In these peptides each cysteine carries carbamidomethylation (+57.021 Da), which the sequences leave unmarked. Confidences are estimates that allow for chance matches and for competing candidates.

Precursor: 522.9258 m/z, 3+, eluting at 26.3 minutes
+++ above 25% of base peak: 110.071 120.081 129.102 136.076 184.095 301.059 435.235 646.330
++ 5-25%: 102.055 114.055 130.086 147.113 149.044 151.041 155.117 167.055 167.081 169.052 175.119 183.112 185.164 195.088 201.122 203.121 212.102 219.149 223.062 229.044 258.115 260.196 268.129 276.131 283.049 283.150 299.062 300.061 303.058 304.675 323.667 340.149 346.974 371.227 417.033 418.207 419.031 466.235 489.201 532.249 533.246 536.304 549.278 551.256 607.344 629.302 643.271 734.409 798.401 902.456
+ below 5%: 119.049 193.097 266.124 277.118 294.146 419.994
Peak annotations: 102.055 imm. E | 136.076 imm. Y | 175.119 y1 | 203.121 a2 | 323.667 y5^2+ | 418.207 y3-17 | 435.235 y3 | 489.201 internal MEK(succ) | 532.249 y4-17 | 549.278 y4 | 629.302 y5-17 | 646.330 y5
Rank 1: VMEK(succ)LGYPNPYR
ID confidence: 90%
Mods: succinylation on K4
Formula: C71H107N17O21S
Calculated monoisotopic mass: 1565.7548 Da
Mass error: +0.5 ppm
Share of listed intensity explained: 33%
Cleavages seen: 4 of 11
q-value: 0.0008
Organism: Mus musculus
Residues whose order the peaks leave open: V1-Y7, P10-Y11

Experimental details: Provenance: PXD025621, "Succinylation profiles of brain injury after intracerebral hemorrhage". Species sampled: Mus musculus. Enzyme: trypsin. Instrument: Q Exactive HF (fragmentation by HCD).